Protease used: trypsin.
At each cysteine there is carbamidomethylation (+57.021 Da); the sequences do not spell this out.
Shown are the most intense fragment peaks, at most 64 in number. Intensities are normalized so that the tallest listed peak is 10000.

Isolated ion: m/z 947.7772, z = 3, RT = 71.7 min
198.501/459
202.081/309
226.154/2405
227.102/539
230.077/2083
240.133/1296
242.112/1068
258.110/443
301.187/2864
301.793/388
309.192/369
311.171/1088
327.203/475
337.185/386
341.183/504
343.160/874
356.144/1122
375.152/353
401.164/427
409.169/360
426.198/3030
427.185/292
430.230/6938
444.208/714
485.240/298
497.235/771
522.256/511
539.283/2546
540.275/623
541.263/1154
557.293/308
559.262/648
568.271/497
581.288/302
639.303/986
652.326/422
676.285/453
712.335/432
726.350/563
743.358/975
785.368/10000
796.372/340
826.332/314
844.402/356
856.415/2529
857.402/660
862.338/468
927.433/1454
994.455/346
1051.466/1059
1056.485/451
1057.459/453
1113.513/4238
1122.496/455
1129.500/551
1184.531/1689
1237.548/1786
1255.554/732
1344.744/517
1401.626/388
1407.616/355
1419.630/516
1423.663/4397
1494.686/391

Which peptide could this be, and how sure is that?
DNLTLWTSSEAEAPAAAGEAAPEEPKAD
Match confidence: confident
Alternative assignments: none close

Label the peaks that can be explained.
- 785.368: y7
- 430.230: y4
- 1423.663: y15
- 1113.513: y11
- 426.198: b4-H2O
- 539.283: b5-H2O
- 856.415: y8
- 226.154: PK internal
- 230.077: b2
- 1237.548: y13-H2O
- 1184.531: y12
- 927.433: y9
- 240.133: APA internal
- 541.263: y5-H2O
- 356.144: PEE internal
- 311.171: APAA internal
- 743.358: b6
- 343.160: b3
- 497.235: PAAAGE internal
- 444.208: b4
- 559.262: y5
- 540.275: b5-NH3
- 726.350: b6-NH3
- 1129.500: b10-H2O
- 227.102: PE internal
- 1056.485: y10
- 712.335: y15^2
- 401.164: EAEA internal
- 652.326: PEEPKA internal
- 1494.686: y16
- 1401.626: b13-NH3
- 375.152: SSEA internal
- 202.081: a2
- 557.293: b5
- 581.288: PEEPK internal
- 427.185: b4-NH3

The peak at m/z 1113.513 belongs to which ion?
At m/z 1113.513: y11, corresponding to the last 11 residues (GEAAPEEPKAD), charge 1+.

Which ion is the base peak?
That's y7 at m/z 785.368, in other words the last 7 residues (PEEPKAD), charge 1+.

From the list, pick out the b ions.
b2, b3, b4, b5 and b6.

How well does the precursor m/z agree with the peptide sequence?
The computed m/z is 947.7736; the error is therefore +3.8 ppm.